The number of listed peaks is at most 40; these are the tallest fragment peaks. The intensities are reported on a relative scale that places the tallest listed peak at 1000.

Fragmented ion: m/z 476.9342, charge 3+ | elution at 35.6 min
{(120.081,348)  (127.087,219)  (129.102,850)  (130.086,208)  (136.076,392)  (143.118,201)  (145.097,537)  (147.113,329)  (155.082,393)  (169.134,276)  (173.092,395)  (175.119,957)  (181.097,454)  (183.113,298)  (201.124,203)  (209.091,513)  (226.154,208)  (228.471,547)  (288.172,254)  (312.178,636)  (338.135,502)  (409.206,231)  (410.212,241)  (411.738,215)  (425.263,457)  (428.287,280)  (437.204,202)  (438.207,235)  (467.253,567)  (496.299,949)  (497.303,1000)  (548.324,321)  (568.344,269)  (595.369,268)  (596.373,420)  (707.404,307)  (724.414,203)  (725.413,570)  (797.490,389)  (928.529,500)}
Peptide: ATASGIMGSPKPAIK
P(correct): 90%
Elemental formula: C62H109N17O19S
Monoisotopic mass: 1427.7806 Da
Precursor mass error: +0.1 ppm
Protein match: Protein MCM10 homolog (MCM10, Q7L590)
Protein's organism: Homo sapiens
Assignments:
y(1)-H2O 129.10
y(1)-NH3 130.09
a(2) 145.10
y(1) 147.11
b(2)-H2O 155.08
b(2) 173.09
y(4) 428.29
y(8) 797.49
y(9) 928.53

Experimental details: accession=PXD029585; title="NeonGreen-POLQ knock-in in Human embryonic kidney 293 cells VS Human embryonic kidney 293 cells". Species sampled: Homo sapiens. Experimental condition: strain: HEK-293T; material: nuclear extract; extract: mNeonGreen-Trap immunoprecipitation. The proteins underwent trypsin digestion. Spectra were acquired by HCD fragmentation; the instrument was Orbitrap Exploris 480.